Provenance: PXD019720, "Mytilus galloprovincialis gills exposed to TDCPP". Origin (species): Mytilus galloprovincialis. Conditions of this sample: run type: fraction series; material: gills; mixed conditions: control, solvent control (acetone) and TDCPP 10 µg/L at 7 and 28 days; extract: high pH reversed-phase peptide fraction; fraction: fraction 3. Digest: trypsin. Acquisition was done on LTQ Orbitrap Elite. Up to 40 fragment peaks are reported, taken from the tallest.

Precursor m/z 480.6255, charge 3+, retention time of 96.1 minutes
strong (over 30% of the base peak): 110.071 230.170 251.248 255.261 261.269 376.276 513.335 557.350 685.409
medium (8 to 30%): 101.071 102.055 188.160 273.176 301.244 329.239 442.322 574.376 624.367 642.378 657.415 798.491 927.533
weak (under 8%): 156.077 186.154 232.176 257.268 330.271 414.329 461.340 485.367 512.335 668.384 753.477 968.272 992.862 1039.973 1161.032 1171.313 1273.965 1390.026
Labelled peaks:
- 101.071: immonium Q
- 102.055: immonium E
- 110.071: immonium H
- 230.170: whole tag
- 301.244: a1
- 329.239: b1
- 376.276: y1
- 414.329: a2
- 442.322: b2
- 513.335: y2
- 557.350: b3
- 624.367: y3-H2O
- 642.378: y3
- 657.415: a4
- 668.384: b4-NH3
- 685.409: b4
- 798.491: b5
- 927.533: b6
ID: [+229.1629]-VIDQLEHK[+229.1629]
Match confidence: almost certain, 99%
Lower-ranked matches: none close
Modified residues: a TMT 6/10/11-plex tag on the N-terminus and a TMT 6/10/11-plex tag on K8
Elemental formula: C59[13C]8H112N14[15N]2O18
Monoisotopic mass: 1438.8550 Da
Mass error: -0.2 ppm
Backbone bonds with an ion: 7 of 7
Source protein: Rootletin (MGAL_10B030738, A0A8B6DTX0)
Residues: 706-713
Residues the ladder does not order: none